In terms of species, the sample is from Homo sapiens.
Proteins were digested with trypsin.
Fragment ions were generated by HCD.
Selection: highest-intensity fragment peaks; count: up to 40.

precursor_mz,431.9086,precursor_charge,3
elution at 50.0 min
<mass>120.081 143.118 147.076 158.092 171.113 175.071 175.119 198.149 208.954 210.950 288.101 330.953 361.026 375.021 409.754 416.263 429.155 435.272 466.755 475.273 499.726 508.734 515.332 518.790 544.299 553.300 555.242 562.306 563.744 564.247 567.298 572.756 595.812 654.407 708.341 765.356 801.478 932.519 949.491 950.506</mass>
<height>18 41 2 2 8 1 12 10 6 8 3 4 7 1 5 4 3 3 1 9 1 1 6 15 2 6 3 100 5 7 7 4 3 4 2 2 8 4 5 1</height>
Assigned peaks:
175.119: y1 +R
416.263: y3 +LQ
515.332: y4 +V
409.754: y6++ +FR
475.273: y7++ +M
518.790: y8++ +S
562.306: y9++ +S
171.113: b2 +GL
158.092: y1-NH3
654.407: y5-NH3
801.478: y6-NH3
932.519: y7-NH3
553.300: y9-H2O++
143.118: a2
147.076: internal-SS-CO
175.071: internal-SS
120.081: imm. F
Likeliest peptide: GLSSMFRVLQR
Probability correct: 0.99
Elemental formula: C56H96N18O15S
Monoisotopic mass: 1292.7023 Da
Precursor mass error: +1.3 ppm
Explained intensity: 73%
Protein: Probable E3 ubiquitin-protein ligase TRIML2 (TRIML2, Q8N7C3)
Neutral mass: 1292.704 Da
Residues whose order the peaks leave open: G1-L2, F6-R7, L9-Q10